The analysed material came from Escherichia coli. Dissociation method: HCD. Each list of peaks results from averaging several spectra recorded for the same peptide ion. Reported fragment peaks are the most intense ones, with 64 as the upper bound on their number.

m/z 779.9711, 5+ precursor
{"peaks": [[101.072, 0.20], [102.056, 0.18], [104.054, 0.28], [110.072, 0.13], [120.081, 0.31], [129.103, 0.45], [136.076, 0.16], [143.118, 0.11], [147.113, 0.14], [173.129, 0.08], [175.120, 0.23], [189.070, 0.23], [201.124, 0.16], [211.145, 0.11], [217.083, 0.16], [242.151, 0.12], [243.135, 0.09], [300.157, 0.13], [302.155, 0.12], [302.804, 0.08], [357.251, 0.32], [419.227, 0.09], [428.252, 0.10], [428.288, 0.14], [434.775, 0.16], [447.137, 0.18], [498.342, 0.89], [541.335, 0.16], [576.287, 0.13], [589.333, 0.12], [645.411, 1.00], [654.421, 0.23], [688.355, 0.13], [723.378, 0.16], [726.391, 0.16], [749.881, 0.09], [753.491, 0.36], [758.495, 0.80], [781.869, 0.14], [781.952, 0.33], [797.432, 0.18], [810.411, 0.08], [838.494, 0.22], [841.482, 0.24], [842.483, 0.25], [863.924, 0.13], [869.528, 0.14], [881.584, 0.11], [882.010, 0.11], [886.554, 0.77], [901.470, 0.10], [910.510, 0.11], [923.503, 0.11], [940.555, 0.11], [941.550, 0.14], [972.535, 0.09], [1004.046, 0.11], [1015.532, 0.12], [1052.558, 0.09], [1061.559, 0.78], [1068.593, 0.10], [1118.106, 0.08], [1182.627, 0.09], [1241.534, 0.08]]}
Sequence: MGLEYVDIFYSHRVDENTPMEETASALAHAVQSGK
Probability correct: 0.90
Mods: none | Chemical formula: C169H259N45O57S2 | Calculated monoisotopic mass: 3894.8193 Da | Intensity explained: 24% | Backbone bonds with an ion: 11 of 34 | Source protein: L-glyceraldehyde 3-phosphate reductase (gpr, Q46851) | Position in protein: 127-161 | Organism: Escherichia coli | Order not shown by the fragments: M1-G2, E4-T18, P19-M20, E21-A24, S25-A26, A30-V31, Q32-G34
Annotation: y1-18 (129.103) | immonium F (120.081) | immonium M (104.054) | b2 (189.070) | immonium Q (101.072) | y8 (797.432) | immonium E (102.056) | immonium Y (136.076) | y7 (726.391) | y1 (147.113) | immonium H (110.072) | y17^3 (576.287) | y17^2 (863.924) | y6 (589.333) | b3 (302.155) | y9 (910.510) | y11 (1068.593) | y4 (419.227) | y15^2 (749.881)